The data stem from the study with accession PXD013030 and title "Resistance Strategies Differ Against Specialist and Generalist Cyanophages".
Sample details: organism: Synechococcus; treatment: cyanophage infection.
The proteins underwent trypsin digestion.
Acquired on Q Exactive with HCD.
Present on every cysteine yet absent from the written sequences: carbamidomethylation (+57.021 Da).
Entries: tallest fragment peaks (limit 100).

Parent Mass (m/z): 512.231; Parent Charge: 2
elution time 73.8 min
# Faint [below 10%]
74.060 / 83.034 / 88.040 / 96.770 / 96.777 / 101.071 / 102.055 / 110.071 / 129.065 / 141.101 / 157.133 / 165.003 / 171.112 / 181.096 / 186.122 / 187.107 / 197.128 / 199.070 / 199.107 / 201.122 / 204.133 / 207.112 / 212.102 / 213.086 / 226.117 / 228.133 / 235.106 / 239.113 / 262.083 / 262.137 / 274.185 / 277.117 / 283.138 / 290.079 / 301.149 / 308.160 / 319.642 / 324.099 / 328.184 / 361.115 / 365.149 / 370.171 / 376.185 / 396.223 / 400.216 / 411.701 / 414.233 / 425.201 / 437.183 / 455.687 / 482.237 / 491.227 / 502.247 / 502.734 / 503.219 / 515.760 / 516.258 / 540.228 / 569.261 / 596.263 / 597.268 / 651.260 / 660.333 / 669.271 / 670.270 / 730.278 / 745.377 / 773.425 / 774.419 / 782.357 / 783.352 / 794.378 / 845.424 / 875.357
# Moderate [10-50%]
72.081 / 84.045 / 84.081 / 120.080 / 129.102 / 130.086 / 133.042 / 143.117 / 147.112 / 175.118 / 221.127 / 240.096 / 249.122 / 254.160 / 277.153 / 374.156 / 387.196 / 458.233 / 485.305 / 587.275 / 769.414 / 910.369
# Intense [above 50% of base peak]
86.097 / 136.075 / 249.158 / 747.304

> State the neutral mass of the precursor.
The value is 1022.447 Da, the product of (m/z − 1.00728) and 2.

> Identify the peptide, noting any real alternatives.
LYCEAPDR
Confidence: 0.99

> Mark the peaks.
y1 175.118
y3 387.196
y4 458.233
y5 587.275
y6 747.304
y6(2+) 374.156
y7 910.369
y7(2+) 455.687
b2 277.153
b3 437.183
y3-17 370.171
y5-18 569.261
y6-17 730.278
y6-18(2+) 365.149
a2 249.158
prec-18(2+) 503.219
internal PD 213.086
internal CE-28 262.083
internal CE 290.079
internal YC 324.099
internal CEA 361.115
Imm-E-18 84.045
Imm-L/I 86.097
Imm-D 88.040
Imm-E 102.055
Imm-C(cam) 133.042
Imm-Y 136.075